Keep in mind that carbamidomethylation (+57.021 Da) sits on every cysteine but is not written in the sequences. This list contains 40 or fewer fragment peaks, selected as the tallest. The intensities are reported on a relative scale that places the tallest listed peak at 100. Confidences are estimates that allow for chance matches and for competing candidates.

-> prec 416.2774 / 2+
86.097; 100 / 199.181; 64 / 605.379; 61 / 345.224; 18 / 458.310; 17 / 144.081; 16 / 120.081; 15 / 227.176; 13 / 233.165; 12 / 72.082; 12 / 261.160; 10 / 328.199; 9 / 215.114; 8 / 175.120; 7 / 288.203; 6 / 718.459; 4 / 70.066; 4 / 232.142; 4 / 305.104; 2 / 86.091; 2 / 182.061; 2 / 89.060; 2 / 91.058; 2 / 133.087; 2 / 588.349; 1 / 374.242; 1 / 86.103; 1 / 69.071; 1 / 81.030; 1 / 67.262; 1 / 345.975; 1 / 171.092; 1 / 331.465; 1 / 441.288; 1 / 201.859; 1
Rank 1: ILFVALR, 0.95
Modified residues: none | Formula: C41H70N10O8 | Monoisotopic mass: 830.5378 Da | Bond coverage: 5 of 6 | Taxon: Sordaria macrospora | Neutral mass: 830.540 Da
Peak annotations:
72.08	immonium V
86.10	immonium L/I
120.08	immonium F
175.12	y1
199.18	a2
227.18	b2
233.17	internal LF-CO
261.16	internal LF
288.20	y2
374.24	b3
441.29	y4-NH3
458.31	y4
588.35	y5-NH3
605.38	y5
718.46	y6

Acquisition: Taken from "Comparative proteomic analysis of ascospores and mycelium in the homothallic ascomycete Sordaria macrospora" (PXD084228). The sample was prepared from Sordaria macrospora. Recorded for this sample: genotype: wild type; medium: SWG medium. Proteins were digested with trypsin. The measurements used Q Exactive HF as the mass spectrometer and HCD for fragmentation.